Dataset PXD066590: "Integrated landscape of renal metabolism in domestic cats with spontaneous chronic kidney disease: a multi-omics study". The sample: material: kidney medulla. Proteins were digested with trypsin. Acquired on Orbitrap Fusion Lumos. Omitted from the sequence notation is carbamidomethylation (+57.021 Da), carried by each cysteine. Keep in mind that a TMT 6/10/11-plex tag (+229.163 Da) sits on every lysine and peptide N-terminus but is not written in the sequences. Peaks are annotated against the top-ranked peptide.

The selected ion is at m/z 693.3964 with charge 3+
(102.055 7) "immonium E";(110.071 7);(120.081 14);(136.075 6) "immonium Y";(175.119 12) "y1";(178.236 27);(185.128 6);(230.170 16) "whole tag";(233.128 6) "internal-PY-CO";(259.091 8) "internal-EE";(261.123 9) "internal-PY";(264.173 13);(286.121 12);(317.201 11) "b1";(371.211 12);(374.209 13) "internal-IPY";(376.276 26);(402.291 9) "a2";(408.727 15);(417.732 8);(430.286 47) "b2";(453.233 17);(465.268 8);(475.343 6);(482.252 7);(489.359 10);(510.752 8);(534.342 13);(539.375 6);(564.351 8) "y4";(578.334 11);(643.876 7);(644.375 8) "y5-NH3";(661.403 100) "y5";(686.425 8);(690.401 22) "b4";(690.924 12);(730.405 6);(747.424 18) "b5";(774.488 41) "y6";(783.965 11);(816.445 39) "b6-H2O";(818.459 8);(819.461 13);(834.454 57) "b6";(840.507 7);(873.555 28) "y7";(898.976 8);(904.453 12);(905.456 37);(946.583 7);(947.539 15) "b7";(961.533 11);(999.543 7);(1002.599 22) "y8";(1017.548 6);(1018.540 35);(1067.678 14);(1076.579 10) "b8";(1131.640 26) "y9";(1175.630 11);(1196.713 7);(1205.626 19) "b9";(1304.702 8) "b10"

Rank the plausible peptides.
SIPYGSLEEVIPYLIR (confidence 0.99)

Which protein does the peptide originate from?
Proline dehydrogenase (PRODH2, A0ABI7WY15), residues 410 to 425.

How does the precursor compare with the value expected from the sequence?
From the calculated m/z, 693.3960, an error of +0.5 ppm follows.

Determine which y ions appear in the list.
y1, y4, y5, y6, y7, y8 and y9.

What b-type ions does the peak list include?
b1, b2, b4, b5, b6, b7, b8, b9 and b10.